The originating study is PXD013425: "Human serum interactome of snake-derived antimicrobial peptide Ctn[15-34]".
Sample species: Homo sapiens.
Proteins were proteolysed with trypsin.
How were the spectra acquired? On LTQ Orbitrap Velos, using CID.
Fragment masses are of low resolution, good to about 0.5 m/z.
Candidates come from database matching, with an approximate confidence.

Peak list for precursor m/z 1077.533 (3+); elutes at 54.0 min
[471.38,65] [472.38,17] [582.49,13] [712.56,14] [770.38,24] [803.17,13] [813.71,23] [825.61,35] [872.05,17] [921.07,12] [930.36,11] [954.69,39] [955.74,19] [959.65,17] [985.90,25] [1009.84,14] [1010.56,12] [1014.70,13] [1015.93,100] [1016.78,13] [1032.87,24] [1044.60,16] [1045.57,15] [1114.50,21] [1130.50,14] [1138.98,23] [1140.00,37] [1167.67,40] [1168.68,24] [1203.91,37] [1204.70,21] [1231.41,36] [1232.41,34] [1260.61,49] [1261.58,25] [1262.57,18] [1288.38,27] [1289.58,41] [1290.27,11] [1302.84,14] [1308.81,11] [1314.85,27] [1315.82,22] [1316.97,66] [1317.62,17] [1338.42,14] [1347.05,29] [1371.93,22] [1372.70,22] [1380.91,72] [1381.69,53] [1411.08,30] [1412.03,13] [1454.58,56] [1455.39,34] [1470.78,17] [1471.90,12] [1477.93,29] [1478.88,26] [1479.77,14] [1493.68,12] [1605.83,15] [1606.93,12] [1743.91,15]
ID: VSHSEDDC[Carbamidomethyl]LAFKVHQYFNVELIQPGAVK
Posterior probability: 99%
Next best: n/a
Chemical formula: C145H220N38O44S
Calculated mass: 3229.5866 Da
Intensity explained: 63%
Cleavages seen: 19 of 27
Taxon: Homo sapiens
Precursor neutral mass: 3229.577 Da
Interpreted peaks:
y5	471.38
y7	712.56
y8	825.61
y9	954.69
y11	1167.67
y12	1314.85
y13	1477.93
y14	1605.83
y15^2+	872.05
y17^2+	985.90
y21^2+	1231.41
y24^2+	1411.08
y25^2+	1454.58
y26^3+	1015.93
y27^3+	1044.60
b7	770.38
b8	930.36
b10	1114.50
b14^2+	813.71
b17^2+	1032.87
b19^2+	1138.98
b20^2+	1203.91
b22^2+	1316.97
b23^2+	1380.91
b26^2+	1493.68
b12-17	1372.70
b13-18	1470.78
b23-18^2+	1371.93
y5 M+1	472.38
y9 M+1	955.74
y11 M+1	1168.68
y12 M+1	1315.82
b13-18 M+1	1471.90
y13 M+1	1478.88
y14 M+1	1606.93